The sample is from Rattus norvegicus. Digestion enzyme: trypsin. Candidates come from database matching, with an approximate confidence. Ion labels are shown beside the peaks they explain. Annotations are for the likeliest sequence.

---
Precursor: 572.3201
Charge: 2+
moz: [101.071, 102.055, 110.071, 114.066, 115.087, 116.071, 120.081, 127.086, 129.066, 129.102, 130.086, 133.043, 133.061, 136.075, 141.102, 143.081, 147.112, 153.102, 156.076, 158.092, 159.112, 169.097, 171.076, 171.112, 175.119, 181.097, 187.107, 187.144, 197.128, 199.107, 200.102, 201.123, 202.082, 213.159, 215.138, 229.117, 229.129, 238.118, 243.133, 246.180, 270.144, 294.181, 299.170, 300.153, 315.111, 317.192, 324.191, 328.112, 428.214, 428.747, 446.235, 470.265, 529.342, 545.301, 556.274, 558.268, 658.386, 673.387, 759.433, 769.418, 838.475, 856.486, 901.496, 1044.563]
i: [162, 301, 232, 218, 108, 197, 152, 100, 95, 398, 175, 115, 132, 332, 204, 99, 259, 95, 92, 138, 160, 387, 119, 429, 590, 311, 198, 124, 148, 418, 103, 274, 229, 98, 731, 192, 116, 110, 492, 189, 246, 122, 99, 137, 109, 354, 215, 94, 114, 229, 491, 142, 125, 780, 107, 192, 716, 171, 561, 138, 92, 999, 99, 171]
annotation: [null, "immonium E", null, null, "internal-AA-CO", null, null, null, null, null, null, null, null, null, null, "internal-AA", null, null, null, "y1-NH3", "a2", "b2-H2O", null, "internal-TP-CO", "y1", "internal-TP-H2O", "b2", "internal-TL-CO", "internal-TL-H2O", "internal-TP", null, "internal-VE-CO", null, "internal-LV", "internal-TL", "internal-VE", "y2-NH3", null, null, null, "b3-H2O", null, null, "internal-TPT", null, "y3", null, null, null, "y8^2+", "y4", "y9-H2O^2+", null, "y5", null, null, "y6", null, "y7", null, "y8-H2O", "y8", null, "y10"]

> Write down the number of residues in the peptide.
Length: 11 residues.

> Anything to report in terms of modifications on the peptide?
None.

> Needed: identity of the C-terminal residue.
Arginine [R].

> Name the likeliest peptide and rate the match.
VSTPTLVEAAR
Est. probability: 0.99
Next best: nothing close

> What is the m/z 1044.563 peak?
The peak at m/z 1044.563 is the ion y10, which here means the last 10 residues (STPTLVEAAR), charge 1+.

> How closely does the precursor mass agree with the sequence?
The calculated m/z equals 572.3220; accordingly, the error equals -3.4 ppm.

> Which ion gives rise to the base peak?
At m/z 856.486 the ion is y8, which denotes the last 8 residues (PTLVEAAR), charge 1+.

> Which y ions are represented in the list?
y1, y3, y4, y5, y6, y7, y8 and y10.